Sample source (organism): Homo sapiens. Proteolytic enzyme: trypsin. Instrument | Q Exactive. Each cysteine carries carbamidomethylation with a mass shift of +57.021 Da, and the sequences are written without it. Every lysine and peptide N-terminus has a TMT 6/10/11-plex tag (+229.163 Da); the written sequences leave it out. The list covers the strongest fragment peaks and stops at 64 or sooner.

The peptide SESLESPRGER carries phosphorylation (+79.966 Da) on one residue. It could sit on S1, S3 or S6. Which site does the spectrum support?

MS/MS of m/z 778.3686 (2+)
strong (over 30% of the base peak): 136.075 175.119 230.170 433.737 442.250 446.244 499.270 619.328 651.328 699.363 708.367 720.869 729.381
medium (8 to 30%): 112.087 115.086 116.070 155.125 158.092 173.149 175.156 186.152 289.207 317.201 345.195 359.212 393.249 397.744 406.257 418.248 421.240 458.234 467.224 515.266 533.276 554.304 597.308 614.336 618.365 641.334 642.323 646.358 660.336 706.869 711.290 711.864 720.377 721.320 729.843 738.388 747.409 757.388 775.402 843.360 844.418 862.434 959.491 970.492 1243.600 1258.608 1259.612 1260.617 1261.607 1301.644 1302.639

Result: site S6, SESLES[Phospho]PRGER. Putting the modification on S6 matches b(3) at 533.276, b(4) at 646.358 and b(5) at 775.402; putting it on S3 does not. Placement on S6 fits b(2) at 446.244, b(3) at 533.276 and b(5) at 775.402; placement on S1 does not.

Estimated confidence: 0.99
Peak annotations: {"175.119": "y(1) +R", "614.336": "y(5)", "317.201": "b(1) +S", "446.244": "b(2) +E", "533.276": "b(3) +S", "646.358": "b(4) +L", "775.402": "b(5) +E", "158.092": "y(1)-NH3", "499.270": "y(4)-H2O", "597.308": "y(5)-NH3", "515.266": "b(3)-H2O", "757.388": "b(5)-H2O", "844.418": "b(6)-H3PO4", "642.323": "b(10)-H3PO4++", "289.207": "a(1)", "418.248": "a(2)", "618.365": "a(4)", "747.409": "a(5)", "729.381": "precursor-H3PO4++", "112.087": "Imm-R-NH3", "230.170": "tag ion"}